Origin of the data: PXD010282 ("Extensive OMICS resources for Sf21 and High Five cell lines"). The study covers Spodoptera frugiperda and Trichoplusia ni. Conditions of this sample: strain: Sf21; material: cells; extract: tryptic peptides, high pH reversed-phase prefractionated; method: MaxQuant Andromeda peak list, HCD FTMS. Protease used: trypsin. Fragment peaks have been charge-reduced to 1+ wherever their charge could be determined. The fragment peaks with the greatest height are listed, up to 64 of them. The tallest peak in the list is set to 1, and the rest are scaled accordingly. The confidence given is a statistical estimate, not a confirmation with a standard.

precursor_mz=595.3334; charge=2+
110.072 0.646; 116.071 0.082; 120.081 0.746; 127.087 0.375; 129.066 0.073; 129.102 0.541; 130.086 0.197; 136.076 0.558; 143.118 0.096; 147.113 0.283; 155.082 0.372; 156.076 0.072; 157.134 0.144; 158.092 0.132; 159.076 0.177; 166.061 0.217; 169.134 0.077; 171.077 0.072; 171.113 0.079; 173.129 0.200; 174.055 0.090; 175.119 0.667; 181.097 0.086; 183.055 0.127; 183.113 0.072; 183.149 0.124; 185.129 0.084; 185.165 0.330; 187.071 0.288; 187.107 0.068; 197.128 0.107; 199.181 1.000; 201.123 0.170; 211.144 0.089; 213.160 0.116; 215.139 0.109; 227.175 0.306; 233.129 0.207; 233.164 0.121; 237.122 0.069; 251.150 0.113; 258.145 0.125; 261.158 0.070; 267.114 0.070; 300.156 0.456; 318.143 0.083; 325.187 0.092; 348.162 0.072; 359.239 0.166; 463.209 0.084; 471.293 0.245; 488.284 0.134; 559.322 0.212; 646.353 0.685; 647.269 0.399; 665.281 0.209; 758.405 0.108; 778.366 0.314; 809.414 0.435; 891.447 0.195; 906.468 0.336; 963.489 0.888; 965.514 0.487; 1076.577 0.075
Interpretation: LLGPYSAEAIR
Confidence: near certain
Modifications: none; Elemental formula: C54H88N14O16; Calculated monoisotopic mass: 1188.6503 Da; Mass error: +1.7 ppm; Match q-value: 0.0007; Measured neutral mass: 1188.652 Da; Order not fixed by the main ion series: A9-I10
Peak labels: 136.08 (imm. Y), 158.09 (y1-NH3), 175.12 (y1), 199.18 (a2), 227.18 (b2), 318.14 (GPY internal), 359.24 (y3), 488.28 (y4), 559.32 (y5), 646.35 (y6), 809.41 (y7), 906.47 (y8), 963.49 (y9), 1076.58 (y10)